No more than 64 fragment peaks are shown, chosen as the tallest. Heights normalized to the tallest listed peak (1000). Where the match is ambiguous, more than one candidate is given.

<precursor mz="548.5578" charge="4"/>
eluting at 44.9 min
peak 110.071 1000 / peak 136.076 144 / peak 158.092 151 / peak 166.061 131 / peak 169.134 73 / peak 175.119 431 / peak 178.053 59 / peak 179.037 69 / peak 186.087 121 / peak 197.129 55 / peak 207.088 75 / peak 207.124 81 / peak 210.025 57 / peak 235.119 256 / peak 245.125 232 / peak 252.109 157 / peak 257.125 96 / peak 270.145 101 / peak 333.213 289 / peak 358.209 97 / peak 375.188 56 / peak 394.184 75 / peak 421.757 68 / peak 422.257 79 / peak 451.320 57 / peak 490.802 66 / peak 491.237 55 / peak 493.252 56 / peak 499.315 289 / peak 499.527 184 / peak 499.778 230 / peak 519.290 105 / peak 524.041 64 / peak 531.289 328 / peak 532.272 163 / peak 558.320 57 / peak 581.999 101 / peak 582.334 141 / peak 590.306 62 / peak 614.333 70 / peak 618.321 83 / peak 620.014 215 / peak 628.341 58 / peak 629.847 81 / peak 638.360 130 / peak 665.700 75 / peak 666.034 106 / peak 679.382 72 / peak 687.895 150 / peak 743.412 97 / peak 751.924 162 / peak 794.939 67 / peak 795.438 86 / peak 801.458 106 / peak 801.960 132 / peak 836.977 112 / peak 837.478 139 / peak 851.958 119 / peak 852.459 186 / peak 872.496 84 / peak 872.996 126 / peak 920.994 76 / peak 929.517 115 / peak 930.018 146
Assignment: VPHNAAVQVYDYRAK[+304.2071]R 0.99
Chemical formula: C92[13C]7H156N28[15N]2O26
Error: +1.7 ppm
Intensity explained: 71%
Backbone bonds with an ion: 10 of 15
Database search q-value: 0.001
Species: Mus musculus
Order not fixed by the main ion series: V1-P2, Y10-D11, Y12-K15
Identified fragments:
175.12	y1
499.32	y5++
333.21	y5+++
638.36	y7++
687.90	y8++
751.92	y9++
801.46	y10++
836.98	y11++
558.32	y11+++
872.50	y12++
582.00	y12+++
929.52	y13++
620.01	y13+++
665.70	y14+++
499.53	y14++++
197.13	b2
590.31	b6
158.09	y1-NH3
490.80	y5-NH3++
629.85	y7-NH3++
679.38	y8-NH3++
743.41	y9-NH3++
169.13	a2
186.09	int NA
207.12	int PH-CO
235.12	int PH
252.11	int HN
257.13	int NAA
394.18	int HNAA
491.24	int PHNAA
110.07	Imm-H
136.08	Imm-Y
499.78	y14++++ iso1
582.33	y12+++ iso1
666.03	y14+++ iso1
801.96	y10++ iso1
837.48	y11++ iso1
873.00	y12++ iso1
930.02	y13++ iso1

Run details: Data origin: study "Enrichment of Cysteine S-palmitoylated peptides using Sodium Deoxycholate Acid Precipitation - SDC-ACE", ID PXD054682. Species listed for the study: Acyrthosiphon pisum and Mus musculus. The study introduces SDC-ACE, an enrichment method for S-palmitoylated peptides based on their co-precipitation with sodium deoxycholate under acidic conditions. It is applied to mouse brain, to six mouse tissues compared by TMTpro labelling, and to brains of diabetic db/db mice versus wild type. The sample: material: tissue membrane protein fraction (pooled TMT mix of six tissues); tmt channels: kidney, heart, brain, liver, brown adipose tissue, white adipose tissue (2 replicates each), tissue mixture; extract: SDC-ACE enriched de-palmitoylated peptides; method: TMTpro labelling, high pH RP fractionation, Orbitrap Exploris 480, HCD; fraction: high pH fraction 05. Peptides were produced with trypsin as the protease. The technique used to fragment the peptides was HCD.